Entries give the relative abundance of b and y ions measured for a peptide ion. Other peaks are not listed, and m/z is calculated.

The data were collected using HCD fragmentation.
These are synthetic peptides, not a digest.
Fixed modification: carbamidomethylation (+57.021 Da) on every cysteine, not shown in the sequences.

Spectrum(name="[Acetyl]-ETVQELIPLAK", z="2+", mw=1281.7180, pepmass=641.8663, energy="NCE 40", peaks=[(147.113,100,"y(1)"),(218.150,320,"y(2)"),(273.108,290,"b(2)"),(331.234,90,"y(3)"),(372.177,110,"b(3)"),(428.287,1000,"y(4)"),(500.235,20,"b(4)"),(541.371,80,"y(5)"),(629.278,60,"b(5)"),(654.455,40,"y(6)"),(783.497,40,"y(7)"),(911.556,30,"y(8)")])

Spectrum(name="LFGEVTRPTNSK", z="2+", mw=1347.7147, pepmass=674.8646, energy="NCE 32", peaks=[(147.113,100,"y(1)"),(234.145,100,"y(2)"),(261.160,270,"b(2)"),(318.181,130,"b(3)"),(348.188,40,"y(3)"),(447.224,80,"b(4)"),(449.235,20,"y(4)"),(451.756,30,"y(8) 2+"),(501.274,10,"b(9) 2+"),(516.278,50,"y(9) 2+"),(544.788,350,"y(10) 2+"),(546.292,170,"b(5)"),(618.323,620,"y(11) 2+"),(702.389,90,"y(6)"),(803.441,430,"b(7)"),(902.505,290,"y(8)"),(1001.541,20,"b(9)"),(1031.548,100,"y(9)"),(1088.569,1000,"y(10)"),(1115.584,60,"b(10)"),(1202.616,40,"b(11)"),(1235.638,150,"y(11)")])

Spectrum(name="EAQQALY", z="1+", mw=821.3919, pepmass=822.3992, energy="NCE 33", peaks=[(182.081,98,"y(1)"),(201.087,366,"b(2)"),(295.165,219,"y(2)"),(329.146,805,"b(3)"),(457.204,488,"b(4)"),(494.261,98,"y(4)"),(528.241,1000,"b(5)"),(641.325,146,"b(6)")])

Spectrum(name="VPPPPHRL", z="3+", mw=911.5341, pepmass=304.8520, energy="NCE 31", peaks=[(197.128,40,"b(2)"),(213.135,30,"y(3) 2+"),(261.661,280,"y(4) 2+"),(288.203,60,"y(2)"),(310.187,840,"y(5) 2+"),(358.714,290,"y(6) 2+"),(425.262,190,"y(3)"),(522.315,1000,"y(4)"),(619.367,900,"y(5)"),(716.420,210,"y(6)")])

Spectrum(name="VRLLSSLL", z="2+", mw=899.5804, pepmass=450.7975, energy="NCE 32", peaks=[(132.102,510,"y(1)"),(245.186,90,"y(2)"),(256.177,40,"b(2)"),(369.261,40,"b(3)"),(482.345,110,"b(4)"),(569.377,90,"b(5)"),(656.409,1000,"b(6)"),(769.493,490,"b(7)")])

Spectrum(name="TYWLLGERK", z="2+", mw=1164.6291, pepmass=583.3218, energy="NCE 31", peaks=[(147.113,11,"y(1)"),(265.118,318,"b(2)"),(303.214,80,"y(2)"),(358.227,11,"y(6) 2+"),(432.257,34,"y(3)"),(451.198,398,"b(3)"),(451.266,443,"y(7) 2+"),(489.278,614,"y(4)"),(532.798,114,"y(8) 2+"),(564.282,114,"b(4)"),(602.362,932,"y(5)"),(677.366,11,"b(5)"),(715.446,818,"y(6)"),(901.525,1000,"y(7)"),(1019.531,11,"b(8)"),(1064.589,23,"y(8)")])

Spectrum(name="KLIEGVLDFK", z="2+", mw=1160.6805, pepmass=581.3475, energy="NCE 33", peaks=[(147.113,358,"y(1)"),(242.186,194,"b(2)"),(294.181,970,"y(2)"),(355.270,194,"b(3)"),(409.208,343,"y(3)"),(484.313,149,"b(4)"),(522.292,313,"y(4)"),(541.334,45,"b(5)"),(621.361,60,"y(5)"),(640.403,164,"b(6)"),(678.382,433,"y(6)"),(753.487,90,"b(7)"),(807.425,508,"y(7)"),(868.514,567,"b(8)"),(920.509,1000,"y(8)"),(1015.582,75,"b(9)"),(1033.593,523,"y(9)")])

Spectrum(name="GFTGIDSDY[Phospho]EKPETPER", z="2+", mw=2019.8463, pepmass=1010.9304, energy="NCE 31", peaks=[(175.119,110,"y(1)"),(205.097,70,"b(2)"),(304.162,20,"y(2)"),(306.145,70,"b(3)"),(363.166,80,"b(4)"),(401.214,220,"y(3)"),(476.250,60,"b(5)"),(502.262,200,"y(4)"),(591.277,20,"b(6)"),(614.766,20,"y(9) 2+"),(631.305,30,"y(5)"),(715.795,130,"y(11) 2+"),(728.357,1000,"y(6)"),(773.309,210,"y(12) 2+"),(793.336,20,"b(8)"),(829.851,50,"y(13) 2+"),(856.452,220,"y(7)"),(858.362,240,"y(14) 2+"),(908.885,330,"y(15) 2+"),(985.495,90,"y(8)"),(1165.409,50,"b(10)"),(1228.525,110,"y(9)"),(1293.504,30,"b(11)"),(1343.552,80,"y(10)"),(1430.583,180,"y(11)"),(1519.599,30,"b(13)"),(1545.610,180,"y(12)"),(1658.695,20,"y(13)")])

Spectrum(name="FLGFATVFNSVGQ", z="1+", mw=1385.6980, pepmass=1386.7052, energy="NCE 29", peaks=[(147.076,135,"y(1)"),(204.098,406,"y(2)"),(261.160,351,"b(2)"),(303.166,270,"y(3)"),(318.181,784,"b(3)"),(390.198,297,"y(4)"),(465.250,567,"b(4)"),(504.241,297,"y(5)"),(536.287,757,"b(5)"),(637.334,811,"b(6)"),(651.310,729,"y(6)"),(736.403,1000,"b(7)"),(750.378,162,"y(7)"),(851.426,108,"y(8)"),(883.471,324,"b(8)"),(922.463,54,"y(9)"),(997.514,216,"b(9)"),(1084.546,297,"b(10)"),(1126.553,54,"y(11)"),(1183.615,81,"b(11)"),(1240.636,54,"b(12)")])

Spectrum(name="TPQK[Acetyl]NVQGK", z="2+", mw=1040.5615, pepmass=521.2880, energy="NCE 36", peaks=[(147.113,130,"y(1)"),(199.108,120,"b(2)"),(204.134,490,"y(2)"),(327.166,30,"b(3)"),(332.193,180,"y(3)"),(422.238,60,"y(7) 2+"),(431.261,100,"y(4)"),(470.764,1000,"y(8) 2+"),(497.272,50,"b(4)"),(545.304,190,"y(5)"),(611.315,120,"b(5)"),(710.383,80,"b(6)"),(715.410,330,"y(6)"),(838.442,10,"b(7)"),(843.468,220,"y(7)"),(940.521,70,"y(8)")])

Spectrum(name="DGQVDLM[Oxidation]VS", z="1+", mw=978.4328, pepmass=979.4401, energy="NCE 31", peaks=[(173.056,120,"b(2)"),(301.114,1000,"b(3)"),(352.154,270,"y(3)"),(400.183,300,"b(4)"),(515.210,430,"b(5)"),(628.294,430,"b(6)"),(775.329,400,"b(7)")])

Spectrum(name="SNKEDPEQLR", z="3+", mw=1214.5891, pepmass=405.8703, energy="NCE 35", peaks=[(175.119,520,"y(1)"),(202.082,100,"b(2)"),(287.627,60,"b(5) 2+"),(288.203,340,"y(2)"),(321.682,180,"y(5) 2+"),(330.177,50,"b(3)"),(336.153,20,"b(6) 2+"),(416.262,1000,"y(3)"),(459.220,150,"b(4)"),(507.764,30,"y(8) 2+"),(545.304,470,"y(4)"),(574.247,490,"b(5)"),(642.357,580,"y(5)"),(671.299,40,"b(6)"),(757.384,60,"y(6)"),(800.342,20,"b(7)"),(886.427,70,"y(7)")])